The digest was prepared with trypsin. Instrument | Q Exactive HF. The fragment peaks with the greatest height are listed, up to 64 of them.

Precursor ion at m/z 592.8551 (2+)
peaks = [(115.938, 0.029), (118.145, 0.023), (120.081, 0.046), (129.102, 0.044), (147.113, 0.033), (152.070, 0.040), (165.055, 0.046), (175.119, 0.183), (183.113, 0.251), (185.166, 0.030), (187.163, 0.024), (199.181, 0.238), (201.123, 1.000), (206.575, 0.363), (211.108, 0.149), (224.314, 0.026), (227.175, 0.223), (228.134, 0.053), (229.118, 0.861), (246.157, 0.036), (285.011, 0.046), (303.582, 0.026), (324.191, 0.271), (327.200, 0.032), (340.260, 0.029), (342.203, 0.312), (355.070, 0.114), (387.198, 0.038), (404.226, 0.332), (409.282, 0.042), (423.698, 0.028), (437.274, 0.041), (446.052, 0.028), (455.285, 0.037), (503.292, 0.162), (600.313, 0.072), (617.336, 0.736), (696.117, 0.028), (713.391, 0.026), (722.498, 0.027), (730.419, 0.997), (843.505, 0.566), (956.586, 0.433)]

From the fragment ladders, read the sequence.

The precursor ion at m/z 592.8551 carries charge 2+, so its neutral mass is 1183.696 Da.

y series read C-terminus first; origin at water plus a proton (19.018):
y1 175.119: +156.101 = R
y2 246.157: +71.038 = A
y4 404.226: +158.069 = a gap that fits A + S, or G + T (order open)
y5 503.292: +99.066 = V
y6 617.336: +114.044 = N
y7 730.419: +113.083 = L/I
y8 843.505: +113.086 = L/I
y9 956.586: +113.081 = L/I
The last y ion falls 228.12 short of MH+, which corresponds to a gap that fits D + L/I, or E + V (order open)

The b-ion series, read from the N-terminus, with a start of 1.007 (one proton):
b2 229.118: +228.111 = a gap that fits D + L/I, or E + V, or M + P (order open)
b3 342.203: +113.085 = L/I
b4 455.285: +113.082 = L/I

Putting the steps together: [gap 228.111]LLLNV[gap 158.069]AR. This is not a full sequence. Read L as L or I.

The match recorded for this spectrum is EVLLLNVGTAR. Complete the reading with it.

The gap of 228.111 is EV, calculated 228.111.
The gap of 158.069 is GT, calculated 158.069.
Calculated mass 1183.692 Da; observed 1183.696 Da.

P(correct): 0.99
Fragment assignments: 175.119 [y1]; 199.181 [internal LL-CO]; 201.123 [a2]; 211.108 [b2-H2O]; 227.175 [internal LL]; 228.134 [internal LN]; 229.118 [b2]; 246.157 [y2]; 324.191 [b3-H2O]; 327.200 [internal LNV]; 340.260 [internal LLL]; 342.203 [b3]; 387.198 [y4-NH3]; 404.226 [y4]; 437.274 [b4-H2O]; 455.285 [b4]; 503.292 [y5]; 600.313 [y6-NH3]; 617.336 [y6]; 713.391 [y7-NH3]; 730.419 [y7]; 843.505 [y8]; 956.586 [y9]